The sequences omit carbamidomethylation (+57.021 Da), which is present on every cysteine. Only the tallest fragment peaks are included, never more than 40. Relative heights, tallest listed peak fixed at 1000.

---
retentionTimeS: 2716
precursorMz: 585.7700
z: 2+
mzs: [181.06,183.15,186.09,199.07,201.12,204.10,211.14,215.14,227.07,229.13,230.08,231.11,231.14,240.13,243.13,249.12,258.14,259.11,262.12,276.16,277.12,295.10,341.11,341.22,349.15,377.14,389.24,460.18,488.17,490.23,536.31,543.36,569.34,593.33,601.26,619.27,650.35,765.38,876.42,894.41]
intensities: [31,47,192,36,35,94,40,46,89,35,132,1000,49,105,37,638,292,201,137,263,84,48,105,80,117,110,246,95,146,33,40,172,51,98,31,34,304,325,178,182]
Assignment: EFEDGGFLEK (confidence 99%)
PTMs: none; Elemental formula: C53H75N11O19; Precursor error: +1.2 ppm; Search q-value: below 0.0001; Protein's organism: Leishmania mexicana; Neutral mass: 1169.525 Da; Order taken from the database: E1-F2, E9-K10
Explained peaks:
249.12: a2
765.38: y7
650.35: y6
258.14: y2-18
276.16: y2
389.24: y3
259.11: b2-18
894.41: y8
876.42: y8-18
262.12: internal-GGF
230.08: internal-DGG
377.14: internal-DGGF
593.33: y5
277.12: b2
215.14: internal-LE-28
536.31: y4
243.13: internal-LE

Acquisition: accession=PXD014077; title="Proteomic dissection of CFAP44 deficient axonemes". The sample was prepared from Leishmania mexicana MHOM/GT/2001/U1103. Conditions of this sample: strain: MHOM/GT/2001/U1103 Cas9 T7; material: flagellar skeletons (axonemes) of promastigotes; genotype: parental (Cas9 T7); extract: detergent- and salt-insoluble flagellar skeleton fraction. enzyme=trypsin. Instrument: Q Exactive, HCD.